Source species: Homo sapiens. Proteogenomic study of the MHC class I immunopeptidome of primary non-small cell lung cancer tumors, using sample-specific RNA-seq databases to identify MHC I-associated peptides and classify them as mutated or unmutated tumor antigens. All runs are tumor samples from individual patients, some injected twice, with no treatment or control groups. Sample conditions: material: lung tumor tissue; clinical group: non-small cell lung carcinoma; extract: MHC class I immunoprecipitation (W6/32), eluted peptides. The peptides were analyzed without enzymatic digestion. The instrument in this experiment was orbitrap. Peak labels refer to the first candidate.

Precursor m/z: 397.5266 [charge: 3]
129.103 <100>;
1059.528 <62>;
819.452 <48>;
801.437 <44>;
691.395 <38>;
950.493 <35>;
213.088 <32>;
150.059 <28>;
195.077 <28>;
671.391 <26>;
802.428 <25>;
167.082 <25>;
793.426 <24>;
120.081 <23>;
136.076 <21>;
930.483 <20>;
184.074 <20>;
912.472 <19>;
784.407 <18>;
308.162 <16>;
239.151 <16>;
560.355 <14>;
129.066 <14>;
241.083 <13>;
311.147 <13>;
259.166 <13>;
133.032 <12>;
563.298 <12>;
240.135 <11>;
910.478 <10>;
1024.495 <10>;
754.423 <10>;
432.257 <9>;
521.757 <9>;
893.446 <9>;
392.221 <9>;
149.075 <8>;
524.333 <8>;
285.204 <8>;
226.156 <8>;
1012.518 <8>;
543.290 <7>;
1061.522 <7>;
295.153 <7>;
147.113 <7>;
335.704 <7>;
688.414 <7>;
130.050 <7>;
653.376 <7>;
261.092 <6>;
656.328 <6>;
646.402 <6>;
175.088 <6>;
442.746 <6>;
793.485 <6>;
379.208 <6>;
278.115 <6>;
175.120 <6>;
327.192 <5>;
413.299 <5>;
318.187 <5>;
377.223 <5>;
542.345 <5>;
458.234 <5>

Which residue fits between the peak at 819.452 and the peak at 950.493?
The gap comes to 131.041. The residue that fits is methionine (M), residue mass 131.040.

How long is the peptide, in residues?
9 residues in total.

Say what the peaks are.
* 150.06 = y1
* 563.30 = y4
* 691.40 = y5
* 819.45 = y6
* 950.49 = y7
* 241.08 = b2
* 912.47 = b7
* 261.09 = y2-H2O
* 801.44 = y6-H2O
* 802.43 = y6-NH3
* 1061.52 = y8-H2O
* 1024.50 = b8-NH3
* 213.09 = a2
* 413.30 = int KRK
* 542.35 = int KRKE

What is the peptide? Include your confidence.
[Gln->pyro-Glu]-QEMQKRKEM
Confidence in the match: 0.99